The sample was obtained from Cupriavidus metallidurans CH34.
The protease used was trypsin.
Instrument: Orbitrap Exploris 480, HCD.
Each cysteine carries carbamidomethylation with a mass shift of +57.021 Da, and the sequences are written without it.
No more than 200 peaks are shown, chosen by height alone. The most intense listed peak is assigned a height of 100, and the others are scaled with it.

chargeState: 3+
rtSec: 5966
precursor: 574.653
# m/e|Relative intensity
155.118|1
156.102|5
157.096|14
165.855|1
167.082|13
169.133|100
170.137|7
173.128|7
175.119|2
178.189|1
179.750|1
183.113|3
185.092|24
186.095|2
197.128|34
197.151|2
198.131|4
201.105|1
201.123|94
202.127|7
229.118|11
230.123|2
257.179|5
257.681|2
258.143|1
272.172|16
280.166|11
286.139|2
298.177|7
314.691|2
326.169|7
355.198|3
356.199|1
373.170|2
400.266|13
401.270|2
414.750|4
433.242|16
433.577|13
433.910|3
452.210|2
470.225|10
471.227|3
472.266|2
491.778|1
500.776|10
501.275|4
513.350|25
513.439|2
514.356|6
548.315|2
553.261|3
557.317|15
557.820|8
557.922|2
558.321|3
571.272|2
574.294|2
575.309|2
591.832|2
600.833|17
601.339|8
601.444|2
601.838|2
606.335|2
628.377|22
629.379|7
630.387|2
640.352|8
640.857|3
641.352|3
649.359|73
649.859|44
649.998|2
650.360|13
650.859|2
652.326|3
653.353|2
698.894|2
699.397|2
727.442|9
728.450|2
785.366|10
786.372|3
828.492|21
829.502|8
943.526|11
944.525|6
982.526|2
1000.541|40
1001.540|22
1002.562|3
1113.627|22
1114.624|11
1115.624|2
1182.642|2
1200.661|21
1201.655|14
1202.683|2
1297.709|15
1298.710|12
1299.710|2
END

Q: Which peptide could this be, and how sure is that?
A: DIPVPSLGDTVDIKPR (prob. 0.99)

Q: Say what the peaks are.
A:
* 157.10 = int. PS-CO
* 167.08 = int. PS-H2O
* 169.13 = int. PV-CO
* 170.14 = int. PV-CO 13C
* 175.12 = y1+
* 185.09 = int. PS
* 186.10 = int. PS 13C
* 197.13 = int. PV
* 198.13 = int. PV 13C
* 201.12 = a2+
* 202.13 = a2+ 13C
* 229.12 = b2+
* 230.12 = b2+ 13C
* 257.18 = y4++
* 257.68 = y4++ 13C
* 258.14 = int. SLG
* 272.17 = y2+
* 286.14 = int. LGD
* 298.18 = a3+
* 314.69 = y5++
* 326.17 = b3+
* 355.20 = int. PSLG
* 356.20 = int. PSLG 13C
* 373.17 = int. SLGD
* 400.27 = y3+
* 401.27 = y3+ 13C
* 414.75 = y7++
* 470.23 = int. PSLGD
* 471.23 = int. PSLGD 13C
* 472.27 = y8++
* 500.78 = y9++
* 501.28 = y9++ 13C
* 513.35 = y4+
* 514.36 = y4+ 13C
* 548.32 = y10-H2O++
* 557.32 = y10++
* 557.82 = y10++ 13C
* 558.32 = y10++ 13C2
* 571.27 = int. PSLGDT
* 591.83 = y11-H2O++
* 600.83 = y11++
* 601.34 = y11++ 13C
* 601.84 = y11++ 13C2
* 628.38 = y5+
* 629.38 = y5+ 13C
* 630.39 = y5+ 13C2
* 640.35 = y12-H2O++
* 640.86 = y12-H2O++ 13C
* 649.36 = y12++
* 649.86 = y12++ 13C
* 650.36 = y12++ 13C2
* 650.86 = y12++ 13C3
* 698.89 = y13++
* 699.40 = y13++ 13C
* 727.44 = y6+
* 728.45 = y6+ 13C
* 828.49 = y7+
* 829.50 = y7+ 13C
* 943.53 = y8+
* 944.53 = y8+ 13C
* 982.53 = y9-H2O+
* 1000.54 = y9+
* 1001.54 = y9+ 13C
* 1113.63 = y10+
* 1114.62 = y10+ 13C
* 1115.62 = y10+ 13C2
* 1182.64 = y11-H2O+
* 1200.66 = y11+
* 1201.66 = y11+ 13C
* 1297.71 = y12+
* 1298.71 = y12+ 13C
* 1299.71 = y12+ 13C2

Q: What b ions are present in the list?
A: b2 and b3.

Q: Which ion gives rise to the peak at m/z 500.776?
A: m/z 500.776 is identified as y9++, representing the last 9 residues (GDTVDIKPR), charge 2+.